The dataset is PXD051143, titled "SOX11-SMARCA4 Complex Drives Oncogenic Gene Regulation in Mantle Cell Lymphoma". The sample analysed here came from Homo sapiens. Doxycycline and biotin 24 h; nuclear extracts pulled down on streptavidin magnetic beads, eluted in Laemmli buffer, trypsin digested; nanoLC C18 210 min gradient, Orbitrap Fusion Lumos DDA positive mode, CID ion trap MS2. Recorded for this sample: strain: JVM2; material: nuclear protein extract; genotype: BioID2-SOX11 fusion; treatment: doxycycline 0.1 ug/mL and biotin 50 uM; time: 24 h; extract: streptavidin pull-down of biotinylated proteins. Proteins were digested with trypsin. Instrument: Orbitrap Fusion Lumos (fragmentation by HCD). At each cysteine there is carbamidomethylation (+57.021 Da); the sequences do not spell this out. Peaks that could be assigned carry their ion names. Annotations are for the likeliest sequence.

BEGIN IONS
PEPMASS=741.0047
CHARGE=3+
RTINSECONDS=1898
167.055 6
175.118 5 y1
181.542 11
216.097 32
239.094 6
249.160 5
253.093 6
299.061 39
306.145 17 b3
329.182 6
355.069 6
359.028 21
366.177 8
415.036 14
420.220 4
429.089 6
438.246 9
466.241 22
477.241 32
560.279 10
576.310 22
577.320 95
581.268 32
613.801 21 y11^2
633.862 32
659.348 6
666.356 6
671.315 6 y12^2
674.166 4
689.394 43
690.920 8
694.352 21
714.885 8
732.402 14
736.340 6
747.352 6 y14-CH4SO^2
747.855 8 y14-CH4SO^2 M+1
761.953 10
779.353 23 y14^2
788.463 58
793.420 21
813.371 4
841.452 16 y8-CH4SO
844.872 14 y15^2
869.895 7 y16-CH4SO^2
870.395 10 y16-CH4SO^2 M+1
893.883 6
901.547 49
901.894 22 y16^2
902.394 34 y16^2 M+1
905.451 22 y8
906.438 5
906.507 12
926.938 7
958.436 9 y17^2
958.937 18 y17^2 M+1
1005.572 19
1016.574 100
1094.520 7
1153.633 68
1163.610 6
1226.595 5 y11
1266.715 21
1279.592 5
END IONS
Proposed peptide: AAYLNMSEDPSHPSM(ox)ALNTR (confidence 0.90)
Modifications: oxidation on M15; Precursor mass error: -0.8 ppm; Matched intensity: 20%; From protein: Chromodomain-helicase-DNA-binding protein 4 (CHD4, Q14839); Residues: 1802-1821; Measured neutral mass: 2219.992 Da; Order taken from the database: A1-Y3, S7-E8, P10-H12, P13-T19
Probably co-isolated: SQIHDIVLVGGSTR [z=2] - b2 216.10, b3 329.18, y4 420.22, b4 466.24, y5 477.24, y6 576.31, b5 581.27, y7 689.39, b6 694.35, y8 788.46, b7 793.42, y9 901.55, b8 906.51, b9 1005.57, y10 1016.57, y11 1153.63, y12 1266.72